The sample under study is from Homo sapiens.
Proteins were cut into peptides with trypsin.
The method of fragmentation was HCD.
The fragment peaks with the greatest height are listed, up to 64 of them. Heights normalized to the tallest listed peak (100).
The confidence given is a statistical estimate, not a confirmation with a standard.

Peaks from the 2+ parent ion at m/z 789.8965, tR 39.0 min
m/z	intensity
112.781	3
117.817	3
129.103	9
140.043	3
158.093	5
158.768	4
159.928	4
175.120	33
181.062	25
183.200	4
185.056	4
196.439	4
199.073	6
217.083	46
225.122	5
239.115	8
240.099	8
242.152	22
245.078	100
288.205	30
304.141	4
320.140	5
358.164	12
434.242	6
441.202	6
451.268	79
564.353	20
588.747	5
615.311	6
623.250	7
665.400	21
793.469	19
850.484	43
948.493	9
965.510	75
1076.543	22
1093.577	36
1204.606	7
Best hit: DEIQQN[+0.9840]GQTIYLR
Certainty: 99%
Modifications: deamidation on N6
Molecular formula: C67H107N19O25
Monoisotopic mass: 1577.7686 Da
Precursor error: +6.3 ppm
Intensity explained: 83%
Protein's organism: Homo sapiens
Stretches of unproven order: D1-E2
Identified fragments:
- 158.093: y1-NH3
- 175.120: y1
- 217.083: a2
- 242.152: int. IQ
- 245.078: b2
- 288.205: y2
- 358.164: b3
- 434.242: y3-NH3
- 451.268: y3
- 564.353: y4
- 665.400: y5
- 793.469: y6
- 850.484: y7
- 948.493: y8-NH3
- 965.510: y8
- 1076.543: y9-NH3
- 1093.577: y9
- 1204.606: y10-NH3